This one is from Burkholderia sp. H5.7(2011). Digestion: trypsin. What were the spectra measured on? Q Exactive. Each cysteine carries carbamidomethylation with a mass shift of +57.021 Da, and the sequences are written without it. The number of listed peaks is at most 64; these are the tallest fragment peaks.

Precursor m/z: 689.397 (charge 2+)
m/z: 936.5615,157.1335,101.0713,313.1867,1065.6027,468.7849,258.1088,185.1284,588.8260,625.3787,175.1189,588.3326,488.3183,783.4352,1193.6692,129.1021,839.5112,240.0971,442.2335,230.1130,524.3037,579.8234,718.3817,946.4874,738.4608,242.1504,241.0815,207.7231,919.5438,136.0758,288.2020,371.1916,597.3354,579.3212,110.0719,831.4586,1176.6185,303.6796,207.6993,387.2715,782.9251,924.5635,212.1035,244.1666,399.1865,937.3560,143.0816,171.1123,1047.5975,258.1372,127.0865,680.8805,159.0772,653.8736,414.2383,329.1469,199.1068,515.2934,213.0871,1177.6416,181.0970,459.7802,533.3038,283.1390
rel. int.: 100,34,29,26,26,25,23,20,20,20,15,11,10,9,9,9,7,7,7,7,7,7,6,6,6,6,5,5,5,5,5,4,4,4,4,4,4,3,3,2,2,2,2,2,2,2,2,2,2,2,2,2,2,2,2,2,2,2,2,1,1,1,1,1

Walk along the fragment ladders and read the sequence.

With m/z 689.397 and charge 2+, the precursor has a neutral mass of 1376.779 Da.

Stepping through the y ions from the C-terminus, beginning from water plus a proton (19.018):
y1 175.1189: +156.1011 = R
y2 288.2020: +113.0831 = L/I
y3 387.2715: +99.0695 = V
y4 488.3183: +101.0468 = T
y5 625.3787: +137.0604 = H
y6 738.4608: +113.0821 = L/I
y7 839.5112: +101.0504 = T
y8 936.5615: +97.0503 = P
y9 1065.6027: +129.0412 = E
y10 1193.6692: +128.0665 = Q
From the last y ion to the intact peptide (MH+): 184.12 = a gap, perhaps A + L/I

b series, read from the N-terminus, beginning at a proton (1.007):
b2 185.1284: +184.1211 = a gap, perhaps A + L/I
b3 313.1867: +128.0583 = Q
b4 442.2335: +129.0468 = E

From these steps alone: (184.1211 Da)QEPTLHTVLR. Any L could be I.

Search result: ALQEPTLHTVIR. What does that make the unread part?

184.1211: AL, 184.121 by calculation
Its calculated mass is 1376.778 Da, and the precursor gives 1376.779.

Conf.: almost certain
Peak labels: [(101.07, "Q immonium"), (110.07, "H immonium"), (157.13, "a2"), (171.11, "internal-PT-CO"), (175.12, "y1"), (181.10, "internal-PT-H2O"), (185.13, "b2"), (199.11, "internal-PT"), (230.11, "internal-QE-CO"), (240.10, "internal-QE-H2O"), (242.15, "internal-LQ"), (258.11, "internal-QE"), (288.20, "y2"), (313.19, "b3"), (371.19, "internal-LQE"), (387.27, "y3"), (442.23, "b4"), (459.78, "y8-H2O^2+"), (468.78, "y8^2+"), (488.32, "y4"), (524.30, "y9-H2O^2+"), (533.30, "y9^2+"), (588.33, "y10-H2O^2+"), (588.83, "y10-NH3^2+"), (597.34, "y10^2+"), (625.38, "y5"), (653.87, "y11^2+"), (680.88, "prec-NH3^2+"), (738.46, "y6"), (839.51, "y7"), (919.54, "y8-NH3"), (936.56, "y8"), (1047.60, "y9-H2O"), (1065.60, "y9"), (1193.67, "y10")]